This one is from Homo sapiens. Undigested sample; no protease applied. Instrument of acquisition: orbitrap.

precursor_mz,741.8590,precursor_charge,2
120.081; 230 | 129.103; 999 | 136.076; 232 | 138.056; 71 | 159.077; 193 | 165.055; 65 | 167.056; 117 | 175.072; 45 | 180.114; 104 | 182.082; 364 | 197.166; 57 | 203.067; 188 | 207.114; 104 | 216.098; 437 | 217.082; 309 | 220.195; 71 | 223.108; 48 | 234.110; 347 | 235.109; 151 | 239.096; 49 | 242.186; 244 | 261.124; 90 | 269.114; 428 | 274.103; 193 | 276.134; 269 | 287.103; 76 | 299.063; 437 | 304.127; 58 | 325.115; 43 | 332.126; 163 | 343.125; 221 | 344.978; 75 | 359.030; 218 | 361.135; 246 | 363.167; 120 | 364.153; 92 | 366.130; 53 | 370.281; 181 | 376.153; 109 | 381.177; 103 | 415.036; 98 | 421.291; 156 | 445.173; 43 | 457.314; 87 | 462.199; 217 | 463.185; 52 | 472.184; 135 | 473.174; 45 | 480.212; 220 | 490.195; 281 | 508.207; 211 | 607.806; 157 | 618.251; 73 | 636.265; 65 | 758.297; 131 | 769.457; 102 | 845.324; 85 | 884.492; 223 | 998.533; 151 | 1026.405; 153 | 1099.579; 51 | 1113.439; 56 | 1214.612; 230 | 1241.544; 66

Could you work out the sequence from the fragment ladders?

Charge 2+ and m/z 741.8590 put the neutral mass of the precursor at 1481.703 Da.

Starting from water plus a proton (19.018), the y series reads from the C-terminus:
y1 182.082: +163.064 = Y
y2 269.114: +87.032 = S
y ion 1026.405: +757.291 = an unread stretch
y ion 1113.439: +87.034 = S
y ion 1241.544: +128.105 = K
Gap between the last y ion and the whole peptide (MH+): 241.17 = possibly K + L/I

From the N-terminus, the b series, with one proton (1.007) as its origin:
b2 242.186: +241.179 = possibly K + L/I
b3 370.281: +128.095 = K
b4 457.314: +87.033 = S
b ion 769.457: +312.143 = an unread stretch
b ion 884.492: +115.035 = D
b ion 998.533: +114.041 = N
b ion 1099.579: +101.046 = T
b ion 1214.612: +115.033 = D
The gap from the last b ion to the whole peptide (MH+, less water) is 250.09, which corresponds to possibly C + F, or S + Y

From these steps alone: <gap 241.179>KS<gap 312.143>DNTDSY.

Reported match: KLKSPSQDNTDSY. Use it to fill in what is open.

KL weighs 241.179, for the gap of 241.179.
PSQ weighs 312.143, for the gap of 312.143.
The whole peptide comes to 1481.700 Da, against 1481.703 measured.

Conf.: firm, 99%
Ion assignments:
m/z 136.076: immonium Y
m/z 182.082: y1
m/z 242.186: b2
m/z 269.114: y2
m/z 366.130: y3-H2O
m/z 370.281: b3
m/z 445.173: int. SQDN
m/z 457.314: b4
m/z 607.806: b11 2+
m/z 769.457: b7
m/z 884.492: b8
m/z 998.533: b9
m/z 1026.405: y9
m/z 1099.579: b10
m/z 1113.439: y10
m/z 1214.612: b11
m/z 1241.544: y11